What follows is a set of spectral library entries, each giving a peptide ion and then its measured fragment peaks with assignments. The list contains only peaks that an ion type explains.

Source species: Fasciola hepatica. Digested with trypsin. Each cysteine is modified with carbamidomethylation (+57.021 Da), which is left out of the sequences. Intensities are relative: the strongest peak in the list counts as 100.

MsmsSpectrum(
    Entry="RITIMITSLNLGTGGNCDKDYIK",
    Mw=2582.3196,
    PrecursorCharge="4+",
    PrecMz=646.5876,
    ms2={228.134: (6, "internal-LN"), 423.258: (8, "y3"), 456.332: (6, "a4"), 484.326: (25, "b4"), 587.369: (12, "a5"), 615.363: (100, "b5"), 628.867: (8, "b11^2"), 635.790: (7, "y11^2"), 700.451: (14, "a6"), 728.449: (44, "b6"), 811.477: (11, "b7-H2O"), 829.500: (26, "b7"), 898.518: (10, "b8-H2O"), 916.515: (29, "b8"), 1011.603: (5, "b9-H2O"), 1029.603: (6, "b9"), 1143.663: (13, "b10"), 1169.514: (17, "y10"), 1309.576: (8, "y12-H2O"), 1327.594: (69, "y12"), 1440.678: (22, "y13"), 1537.700: (12, "y14-NH3"), 1554.717: (46, "y14"), 1667.813: (13, "y15"), 1737.817: (7, "y16-NH3"), 1754.849: (17, "y16"), 1838.853: (10, "y17-NH3"), 1855.899: (22, "y17")}
)
Confidence: high, 99%

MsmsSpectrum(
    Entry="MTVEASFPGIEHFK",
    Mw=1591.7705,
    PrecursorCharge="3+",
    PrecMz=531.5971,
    ms2={104.053: (22, "imm. M"), 120.081: (33, "imm. F"), 205.100: (22, "a2"), 215.087: (17, "b2-H2O"), 229.119: (18, "internal-VE"), 233.096: (34, "b2"), 294.182: (14, "y2"), 314.150: (25, "b3-H2O"), 330.167: (10, "internal-TVE"), 461.208: (12, "b4"), 560.280: (18, "y4"), 601.263: (25, "b6-H2O"), 619.275: (16, "b6"), 730.398: (43, "y6"), 731.383: (16, "y13^2"), 748.328: (13, "b7-H2O"), 827.441: (100, "y7"), 1132.578: (26, "y10"), 1243.607: (13, "y11-H2O"), 1261.629: (43, "y11"), 1360.688: (88, "y12"), 1461.721: (38, "y13")}
)
Confidence: high, 99%

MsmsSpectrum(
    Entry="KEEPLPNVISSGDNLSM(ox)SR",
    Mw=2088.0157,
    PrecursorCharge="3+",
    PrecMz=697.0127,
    ms2={262.153: (10, "y2"), 496.220: (33, "y4"), 535.237: (12, "y10^2"), 597.317: (24, "b5"), 609.295: (20, "y5"), 659.348: (12, "y6-CH4SO"), 808.404: (64, "b7"), 838.389: (16, "y7"), 895.395: (49, "y8"), 907.457: (30, "y17-H2O^2"), 907.481: (32, "b8"), 982.424: (33, "y9"), 1020.581: (21, "b9"), 1051.462: (11, "y10-H2O"), 1052.433: (12, "y10-NH3"), 1069.447: (100, "y10"), 1107.602: (27, "b10"), 1182.535: (12, "y11")}
)
Confidence: high, 99%

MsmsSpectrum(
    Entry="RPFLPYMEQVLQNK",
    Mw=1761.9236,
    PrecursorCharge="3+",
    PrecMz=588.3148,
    ms2={104.052: (14, "imm. M"), 261.154: (17, "y2"), 389.209: (28, "y3"), 486.317: (11, "a4"), 502.296: (100, "y4"), 514.312: (56, "b4"), 729.425: (33, "y6"), 774.439: (83, "b6"), 840.450: (16, "y7-H2O"), 858.484: (14, "y7"), 877.479: (26, "a7"), 905.479: (16, "b7"), 989.518: (25, "y8"), 1034.502: (19, "b8"), 1261.651: (14, "b10")}
)
Confidence: high, 99%